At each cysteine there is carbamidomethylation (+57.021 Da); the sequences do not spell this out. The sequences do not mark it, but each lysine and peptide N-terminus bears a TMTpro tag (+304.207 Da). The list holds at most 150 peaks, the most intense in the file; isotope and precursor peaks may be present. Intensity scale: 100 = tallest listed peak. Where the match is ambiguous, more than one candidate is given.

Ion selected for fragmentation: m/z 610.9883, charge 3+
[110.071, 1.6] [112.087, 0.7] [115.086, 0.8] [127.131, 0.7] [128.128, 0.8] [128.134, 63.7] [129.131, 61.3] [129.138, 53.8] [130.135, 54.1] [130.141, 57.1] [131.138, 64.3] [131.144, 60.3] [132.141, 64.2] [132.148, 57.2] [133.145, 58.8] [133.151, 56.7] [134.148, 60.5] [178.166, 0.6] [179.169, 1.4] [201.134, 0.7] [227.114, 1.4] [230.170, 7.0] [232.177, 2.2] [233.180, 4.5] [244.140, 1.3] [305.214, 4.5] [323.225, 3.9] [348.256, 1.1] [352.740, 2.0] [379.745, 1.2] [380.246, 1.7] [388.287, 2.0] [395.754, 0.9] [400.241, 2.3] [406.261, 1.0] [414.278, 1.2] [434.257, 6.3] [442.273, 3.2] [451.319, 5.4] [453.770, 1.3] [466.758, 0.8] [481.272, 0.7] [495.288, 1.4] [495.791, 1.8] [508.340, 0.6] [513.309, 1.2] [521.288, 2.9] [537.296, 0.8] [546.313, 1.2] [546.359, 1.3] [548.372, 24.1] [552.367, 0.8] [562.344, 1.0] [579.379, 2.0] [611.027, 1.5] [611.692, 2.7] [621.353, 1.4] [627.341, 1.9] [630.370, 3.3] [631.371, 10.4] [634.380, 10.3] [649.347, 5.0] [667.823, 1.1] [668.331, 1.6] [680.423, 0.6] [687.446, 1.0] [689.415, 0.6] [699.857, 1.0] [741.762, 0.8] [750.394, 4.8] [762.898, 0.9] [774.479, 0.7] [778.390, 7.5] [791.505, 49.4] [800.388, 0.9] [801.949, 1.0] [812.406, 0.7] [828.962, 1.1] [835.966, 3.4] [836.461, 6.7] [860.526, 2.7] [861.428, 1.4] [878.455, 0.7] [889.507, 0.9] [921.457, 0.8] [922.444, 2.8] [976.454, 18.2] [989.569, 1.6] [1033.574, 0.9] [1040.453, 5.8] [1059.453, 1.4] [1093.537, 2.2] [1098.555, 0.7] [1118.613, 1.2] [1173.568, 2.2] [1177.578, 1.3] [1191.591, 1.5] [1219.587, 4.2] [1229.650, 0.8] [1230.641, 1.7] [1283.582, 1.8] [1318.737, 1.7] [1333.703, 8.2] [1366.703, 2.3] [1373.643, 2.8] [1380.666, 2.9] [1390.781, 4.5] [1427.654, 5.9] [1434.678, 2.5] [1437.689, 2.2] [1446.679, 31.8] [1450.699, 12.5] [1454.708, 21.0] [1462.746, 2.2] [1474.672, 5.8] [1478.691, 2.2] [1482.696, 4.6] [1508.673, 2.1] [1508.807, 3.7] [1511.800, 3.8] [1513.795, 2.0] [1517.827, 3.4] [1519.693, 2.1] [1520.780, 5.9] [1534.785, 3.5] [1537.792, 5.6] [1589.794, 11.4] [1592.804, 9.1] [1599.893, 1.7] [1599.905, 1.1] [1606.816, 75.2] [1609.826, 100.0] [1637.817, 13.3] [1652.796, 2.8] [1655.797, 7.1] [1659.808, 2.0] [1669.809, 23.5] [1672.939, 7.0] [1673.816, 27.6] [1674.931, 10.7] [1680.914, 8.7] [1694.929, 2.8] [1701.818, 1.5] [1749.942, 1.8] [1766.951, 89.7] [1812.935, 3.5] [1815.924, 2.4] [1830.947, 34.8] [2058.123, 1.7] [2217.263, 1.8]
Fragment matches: 451.319 (y1 +K), 548.372 (y2 +P), 352.740 (y3^2+ +R), 791.505 (y4 +S), 453.770 (y5^2+ +D), 434.257 (b1 +E), 521.288 (b2 +S), 649.347 (b3 +Q), 778.390 (b4 +E), 1040.453 (b6 +M(+15.99)D), 1283.582 (b8 +SR), 687.446 (y3-NH3), 774.479 (y4-NH3), 889.507 (y5-NH3), 989.569 (y6-CH4SO), 1118.613 (y7-CH4SO), 1333.703 (y9-CH4SO), 1380.666 (y9-NH3), 861.428 (b5-CH4SO), 976.454 (b6-CH4SO), 1219.587 (b8-CH4SO), 406.261 (a1), 621.353 (a3), 750.394 (a4), 1830.947 (parent), 112.087 (immonium R-NH3), 305.214 (tag ion), 127.131 (reporter ion), 128.128 (reporter ion), 128.134 (reporter ion), 129.131 (reporter ion), 129.138 (reporter ion), 130.135 (reporter ion), 130.141 (reporter ion), 131.138 (reporter ion), 131.144 (reporter ion), 132.141 (reporter ion), 132.148 (reporter ion), 133.145 (reporter ion), 133.151 (reporter ion), 134.148 (reporter ion)
Match: ESQEM(+15.99)DSRPK, 90%
Modified residues: oxidation on M5
Formula: C63[13C]14H129N17[15N]4O27S
Explained intensity: 58%
Cleavages seen: 9 of 9
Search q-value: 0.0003
Source protein: Adaptin ear-binding coat-associated protein 1 (Necap1, P69682)
Taxon: Rattus norvegicus
Precursor neutral mass: 1829.943 Da
Stretches of unproven order: none

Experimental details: The sample was sourced from Rattus norvegicus. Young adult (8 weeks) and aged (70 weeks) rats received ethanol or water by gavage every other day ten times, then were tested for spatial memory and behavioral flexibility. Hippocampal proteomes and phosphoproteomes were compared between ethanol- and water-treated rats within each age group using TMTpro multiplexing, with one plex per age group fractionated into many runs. Recorded for this sample: material: hippocampus; time: aged (70 weeks old at start); tmt mix: ethanol gavage and water gavage rats; fraction: 15. Proteins were digested with trypsin. MS instrument: Q Exactive HF.